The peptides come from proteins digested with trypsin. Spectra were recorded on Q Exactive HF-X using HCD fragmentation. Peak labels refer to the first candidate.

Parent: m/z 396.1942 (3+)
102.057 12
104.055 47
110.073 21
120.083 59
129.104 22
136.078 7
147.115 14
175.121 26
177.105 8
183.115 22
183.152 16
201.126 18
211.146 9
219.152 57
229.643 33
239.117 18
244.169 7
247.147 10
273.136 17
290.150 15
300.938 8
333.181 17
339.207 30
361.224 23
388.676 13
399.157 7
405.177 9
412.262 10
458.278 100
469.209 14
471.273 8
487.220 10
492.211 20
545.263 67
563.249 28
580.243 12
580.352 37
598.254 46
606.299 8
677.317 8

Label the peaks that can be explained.
175.121 = y1 +R, 361.224 = y3 +SV, 458.278 = y4 +P, 229.643 = y4²⁺, 239.117 = b2 +HT, 469.209 = b4 +TE, 598.254 = b5 +E, 580.243 = b5-H2O, 102.057 = imm E, 104.055 = imm M, 110.073 = imm H

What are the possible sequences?
HTTEEMPSVR
Confidence in the match: 0.99